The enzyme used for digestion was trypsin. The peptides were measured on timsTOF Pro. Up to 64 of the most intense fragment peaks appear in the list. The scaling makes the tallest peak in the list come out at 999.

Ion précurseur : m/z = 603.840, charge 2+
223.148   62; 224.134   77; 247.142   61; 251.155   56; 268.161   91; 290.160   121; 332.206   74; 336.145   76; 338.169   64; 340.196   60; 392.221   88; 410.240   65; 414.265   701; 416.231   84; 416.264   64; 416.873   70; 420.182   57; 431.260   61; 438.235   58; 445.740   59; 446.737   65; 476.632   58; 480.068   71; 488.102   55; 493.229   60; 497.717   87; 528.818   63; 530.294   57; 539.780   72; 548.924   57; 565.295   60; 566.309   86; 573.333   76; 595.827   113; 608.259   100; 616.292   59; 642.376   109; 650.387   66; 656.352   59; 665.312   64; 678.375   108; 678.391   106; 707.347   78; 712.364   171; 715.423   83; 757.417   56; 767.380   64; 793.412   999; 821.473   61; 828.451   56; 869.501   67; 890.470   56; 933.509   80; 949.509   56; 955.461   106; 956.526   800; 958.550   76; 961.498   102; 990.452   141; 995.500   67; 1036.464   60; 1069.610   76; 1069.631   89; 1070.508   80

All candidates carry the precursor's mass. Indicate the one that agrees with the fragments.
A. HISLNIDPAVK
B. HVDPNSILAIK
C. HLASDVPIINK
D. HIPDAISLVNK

A, HISLNIDPAVK.

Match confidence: firm, 99%
Matched peaks: 414.265 y4, 642.376 y6, 869.501 y8, 956.526 y9, 1069.631 y10, 251.155 b2, 565.295 b5, 678.391 b6, 793.412 b7, 890.470 b8, 445.740 b8++, 961.498 b9, 933.509 a9, 268.161 int PAV